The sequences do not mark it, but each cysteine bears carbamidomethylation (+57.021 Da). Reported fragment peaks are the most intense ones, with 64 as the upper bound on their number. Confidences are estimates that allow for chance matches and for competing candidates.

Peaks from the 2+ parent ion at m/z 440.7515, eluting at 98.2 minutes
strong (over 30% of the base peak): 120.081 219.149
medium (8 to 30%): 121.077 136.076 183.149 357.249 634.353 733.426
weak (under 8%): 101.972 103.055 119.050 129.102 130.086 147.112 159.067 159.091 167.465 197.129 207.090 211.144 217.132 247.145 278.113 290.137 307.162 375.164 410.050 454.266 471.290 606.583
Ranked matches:
* FVYNPIK	confident
Formula: C44H65N9O10 | Calculated mass: 879.4854 Da | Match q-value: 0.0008 | Peptide ends: one end was not made by the enzyme | Stretches of unproven order: P5-I6
Marked peaks: 120.081 -> immonium F, 129.102 -> y1-H2O, 130.086 -> y1-NH3, 136.076 -> immonium Y, 147.112 -> y1, 183.149 -> int. PI-CO, 211.144 -> int. PI, 219.149 -> a2, 247.145 -> b2, 278.113 -> int. YN, 357.249 -> y3, 375.164 -> int. YNP, 454.266 -> y4-NH3, 471.290 -> y4, 634.353 -> y5, 733.426 -> y6

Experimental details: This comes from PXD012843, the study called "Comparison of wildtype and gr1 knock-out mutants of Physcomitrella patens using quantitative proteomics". Sample from Physcomitrium patens. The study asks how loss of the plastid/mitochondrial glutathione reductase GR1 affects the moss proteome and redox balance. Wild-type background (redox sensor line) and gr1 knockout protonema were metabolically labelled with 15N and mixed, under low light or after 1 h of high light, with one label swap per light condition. Sample details: material: protonema; treatment: high light; time: 1 h; mixed genotypes: wild type background (plastid roGFP2 sensor line) and gr1 knockout. The proteins had been digested by trypsin. Instrument used: Q Exactive. Fragmentation used: HCD.